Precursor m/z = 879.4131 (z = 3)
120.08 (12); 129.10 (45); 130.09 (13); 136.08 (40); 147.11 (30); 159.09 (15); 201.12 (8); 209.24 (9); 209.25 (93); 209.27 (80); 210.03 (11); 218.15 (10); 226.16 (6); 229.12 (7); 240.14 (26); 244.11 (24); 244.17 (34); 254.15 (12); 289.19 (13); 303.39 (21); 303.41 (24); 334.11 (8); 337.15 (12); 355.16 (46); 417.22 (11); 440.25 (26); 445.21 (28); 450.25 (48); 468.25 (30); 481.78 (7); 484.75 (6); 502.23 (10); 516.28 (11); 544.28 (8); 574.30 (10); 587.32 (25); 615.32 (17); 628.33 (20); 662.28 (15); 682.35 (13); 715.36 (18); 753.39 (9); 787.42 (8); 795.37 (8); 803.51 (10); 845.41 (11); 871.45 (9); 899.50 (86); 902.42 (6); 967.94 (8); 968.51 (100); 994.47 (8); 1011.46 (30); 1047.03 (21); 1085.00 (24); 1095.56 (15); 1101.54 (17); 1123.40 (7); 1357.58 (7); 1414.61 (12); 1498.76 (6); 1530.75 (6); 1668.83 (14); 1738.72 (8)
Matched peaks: y1 (147.11) | y2 (218.15) | y3 (289.19) | y8 (899.50) | y8++ (450.25) | y14++ (795.37) | y16++ (902.42) | y17++ (967.94) | y18++ (1011.46) | y19++ (1085.00) | b2 (240.14) | b3 (355.16) | b4 (468.25) | b5 (615.32) | y1-H2O (129.10) | y1-NH3 (130.09) | y2-NH3 (201.12) | b3-H2O (337.15) | a4 (440.25) | a5 (587.32) | internal SMD (334.11) | internal PREVEA (682.35) | imm. F (120.08)
Interpretation: [Gln->pyro-Glu]-QKDIFSMDVTEEESDPREVEAAK
P(correct): 99%
Other contenders: -
Chemical formula: C111H174N28O44S
Calculated mass: 2635.1959 Da
Precursor mass error: +8.2 ppm
Bond coverage: 11 of 22
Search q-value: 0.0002

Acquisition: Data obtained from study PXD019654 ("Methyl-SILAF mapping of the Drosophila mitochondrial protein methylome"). Organism(s): Drosophila melanogaster. Peptides were generated by digestion with trypsin. Fragmentation method: HCD.